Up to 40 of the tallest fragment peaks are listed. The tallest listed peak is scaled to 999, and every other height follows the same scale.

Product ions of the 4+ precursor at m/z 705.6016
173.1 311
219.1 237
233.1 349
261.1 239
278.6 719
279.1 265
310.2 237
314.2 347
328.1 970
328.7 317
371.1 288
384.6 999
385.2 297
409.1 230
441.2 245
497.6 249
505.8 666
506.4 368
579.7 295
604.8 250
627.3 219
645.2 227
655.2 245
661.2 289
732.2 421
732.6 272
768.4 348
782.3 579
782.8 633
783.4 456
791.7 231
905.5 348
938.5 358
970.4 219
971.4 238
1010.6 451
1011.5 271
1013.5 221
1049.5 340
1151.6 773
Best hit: RDHM(ox)VLLEFVTAAGITH(cam)GMDELYK (50%); RDHM(ox)VLLEFVTAAGITHGM(cam)DELYK (10%); RDHM(ox)VLLEFVTAAGITHGMDE(cam)LYK (5%); RDHM(ox)VLLEFVTAAGITHGMD(cam)ELYK (5%)
The fragments leave the site open.
Measured neutral mass: 2818.377 Da
Assignments for the first candidate:
- 310.2: y2
- 1049.5: y8
- 661.2: y11++
- 732.2: y13++
- 782.8: y14++
- 905.5: y16++
- 970.4: y17++
- 409.1: b3
- 278.6: b4++
- 655.2: b5
- 328.1: b5++
- 768.4: b6
- 384.6: b6++
- 441.2: b7++
- 1010.6: b8
- 505.8: b8++
- 579.7: b9++
- 627.3: a5

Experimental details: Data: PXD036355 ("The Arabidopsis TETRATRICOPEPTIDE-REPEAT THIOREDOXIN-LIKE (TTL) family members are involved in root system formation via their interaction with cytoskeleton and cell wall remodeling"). Sample organism: Arabidopsis thaliana. Experimental condition: material: seedlings (2-week-old); extract: anti-GFP immunoprecipitate. Enzyme: trypsin. The experiment used Orbitrap Fusion as its mass spectrometer. The fragment scans are low resolution (about ±0.5 m/z).